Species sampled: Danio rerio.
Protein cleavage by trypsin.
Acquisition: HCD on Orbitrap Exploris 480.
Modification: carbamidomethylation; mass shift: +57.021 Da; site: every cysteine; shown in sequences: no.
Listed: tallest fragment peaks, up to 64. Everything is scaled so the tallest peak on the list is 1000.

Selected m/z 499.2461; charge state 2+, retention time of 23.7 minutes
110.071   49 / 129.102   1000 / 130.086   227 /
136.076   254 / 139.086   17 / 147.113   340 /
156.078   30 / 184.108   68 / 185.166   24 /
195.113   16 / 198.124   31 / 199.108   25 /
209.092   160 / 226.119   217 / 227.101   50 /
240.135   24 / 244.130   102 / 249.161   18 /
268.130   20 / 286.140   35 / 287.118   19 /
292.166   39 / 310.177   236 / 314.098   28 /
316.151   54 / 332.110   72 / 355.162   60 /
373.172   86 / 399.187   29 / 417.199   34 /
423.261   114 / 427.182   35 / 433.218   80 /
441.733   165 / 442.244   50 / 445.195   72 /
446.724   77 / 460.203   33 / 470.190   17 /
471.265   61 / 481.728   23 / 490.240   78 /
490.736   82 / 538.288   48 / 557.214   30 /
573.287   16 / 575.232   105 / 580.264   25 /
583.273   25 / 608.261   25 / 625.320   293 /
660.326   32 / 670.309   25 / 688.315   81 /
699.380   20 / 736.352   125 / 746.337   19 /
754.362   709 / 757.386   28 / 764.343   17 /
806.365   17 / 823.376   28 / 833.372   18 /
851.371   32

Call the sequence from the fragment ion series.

The precursor is at m/z 499.2461, its charge is 2+, and its neutral mass is 996.478 Da.

The y-ion series, read from the C-terminus, with a start of 19.018 (water plus a proton):
y1 147.113: +128.095 = K
y2 310.177: +163.064 = Y
y3 423.261: +113.084 = L/I
y4 538.288: +115.027 = D
y5 625.320: +87.032 = S
y6 754.362: +129.042 = E
Going from the last y ion to the whole peptide (MH+): 243.12 = a gap, perhaps D + K, or R + S

b ladder, read from the N-terminal end, beginning with a proton (1.007):
b2 244.130: +243.123 = a gap, perhaps D + K, or R + S
b3 373.172: +129.042 = E
b4 460.203: +87.031 = S
b5 575.232: +115.029 = D
b6 688.315: +113.083 = L/I
From: last b ion; to: whole peptide (MH+ - H2O); difference: 291.16 = a gap, perhaps K + Y

Together the steps give {243.123}ESDLYK, with each open stretch written as its mass. Each L may be isoleucine.

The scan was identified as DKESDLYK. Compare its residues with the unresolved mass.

- DK: calculated 243.122, observed 243.123
The peptide's calculated mass is 996.476 Da.

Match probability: 99%
Fragment matches:
y1-H2O	129.102
y1-NH3	130.086
Imm-Y	136.076
y1	147.113
b2-H2O	226.119
b2-NH3	227.101
b2	244.130
y2-H2O	292.166
y2	310.177
internal ESD-H2O	314.098
internal SDL	316.151
internal ESD	332.110
b3-H2O	355.162
b3	373.172
y3	423.261
y7-NH3++	433.218
y7++	441.733
internal ESDL	445.195
b4	460.203
precursor-H2O++	490.240
precursor-NH3++	490.736
y4	538.288
b5	575.232
y5	625.320
b6-H2O	670.309
b6	688.315
y6-H2O	736.352
y6	754.362
b7-H2O	833.372